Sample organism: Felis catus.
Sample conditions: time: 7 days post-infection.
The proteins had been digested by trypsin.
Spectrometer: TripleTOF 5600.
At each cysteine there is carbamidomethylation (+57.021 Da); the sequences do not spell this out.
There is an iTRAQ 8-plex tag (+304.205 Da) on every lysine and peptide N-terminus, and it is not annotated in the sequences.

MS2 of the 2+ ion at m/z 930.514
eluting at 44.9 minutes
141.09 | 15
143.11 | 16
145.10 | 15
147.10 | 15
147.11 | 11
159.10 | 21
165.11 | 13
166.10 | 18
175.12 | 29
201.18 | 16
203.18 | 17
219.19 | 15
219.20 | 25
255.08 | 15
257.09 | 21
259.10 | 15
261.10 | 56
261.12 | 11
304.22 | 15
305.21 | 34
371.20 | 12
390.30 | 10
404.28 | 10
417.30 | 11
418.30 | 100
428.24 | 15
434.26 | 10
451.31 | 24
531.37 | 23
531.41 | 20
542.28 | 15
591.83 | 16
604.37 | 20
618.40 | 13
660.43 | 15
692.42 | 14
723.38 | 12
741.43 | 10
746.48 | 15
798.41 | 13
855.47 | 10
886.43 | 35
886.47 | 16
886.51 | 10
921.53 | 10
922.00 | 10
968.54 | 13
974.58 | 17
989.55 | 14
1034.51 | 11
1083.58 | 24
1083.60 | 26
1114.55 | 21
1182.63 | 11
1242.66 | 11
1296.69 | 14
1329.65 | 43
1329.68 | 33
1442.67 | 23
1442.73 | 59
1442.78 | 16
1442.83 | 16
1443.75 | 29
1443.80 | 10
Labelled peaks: 418.30 b1; 1442.73 y12; 1329.65 y11; 886.43 y7; 175.12 y1; 531.37 b2; 1114.55 y9; 974.58 b6; 746.48 b4; 618.40 b3; 723.38 y6; 390.30 a1; 922.00 precursor-NH3++
Assignment: IISQLDYSNFSIR [99%]
Elemental formula: C77[13C]7H134N21[15N]O25; Calculated monoisotopic mass: 1859.0096 Da; Explained intensity: 31%; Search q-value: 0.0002; From protein: acylphosphatase (ACYP2, A0ABI7VRA8); Species: Felis catus; Observed mass: 1859.013 Da